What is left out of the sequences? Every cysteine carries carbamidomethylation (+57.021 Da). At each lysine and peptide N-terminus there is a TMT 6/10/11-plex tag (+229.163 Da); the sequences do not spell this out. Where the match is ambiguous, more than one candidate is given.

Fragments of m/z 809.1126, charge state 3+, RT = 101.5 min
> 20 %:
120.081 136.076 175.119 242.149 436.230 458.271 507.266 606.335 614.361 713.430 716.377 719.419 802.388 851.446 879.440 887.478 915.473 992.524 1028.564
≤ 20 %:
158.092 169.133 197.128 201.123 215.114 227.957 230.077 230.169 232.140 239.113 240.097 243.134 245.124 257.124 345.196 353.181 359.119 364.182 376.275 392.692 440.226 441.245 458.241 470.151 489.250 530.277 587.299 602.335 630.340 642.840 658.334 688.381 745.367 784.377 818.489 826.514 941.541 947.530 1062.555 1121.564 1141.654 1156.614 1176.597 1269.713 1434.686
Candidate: DGGAGASGILQQLSDIVGVPVSR 0.99
Modifications: only the fixed ones
Calculated monoisotopic mass: 2424.3175 Da
Precursor mass error: -0.6 ppm
Explained intensity: 43%
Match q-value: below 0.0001
From protein: Protein hu-li tai shao (hts, Q02645)
Taxon: Drosophila melanogaster
Observed mass: 2424.316 Da
Order taken from the database: G2-A4, L13-S14, G18-V19, P20-S22
Identified fragments:
- y1-NH3, 158.092
- y1, 175.119
- cleaved tag, 230.169
- y2-NH3, 245.124
- internal-GAGA, 257.124
- b1, 345.196
- y4-NH3, 441.245
- y4, 458.271
- b4, 530.277
- b5, 587.299
- y6, 614.361
- a6, 630.340
- b6, 658.334
- y7, 713.430
- b7, 745.367
- b8-H2O, 784.377
- b8, 802.388
- y8, 826.514
- a9, 887.478
- b9, 915.473
- y9, 941.541
- b10, 1028.564
- y11, 1141.654
- b11, 1156.614
- y12, 1269.713

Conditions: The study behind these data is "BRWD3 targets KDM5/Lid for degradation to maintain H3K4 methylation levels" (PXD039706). The analysed material came from Drosophila melanogaster. Experimental condition: material: embryos; time: 18-24 h after egg laying; extract: anti-HA immunoprecipitation; mixed conditions: BRWD3-HA IP and Oregon-R control IP, 3 replicates each. Digested with trypsin. Precursors were fragmented using HCD; instrument: Orbitrap Fusion.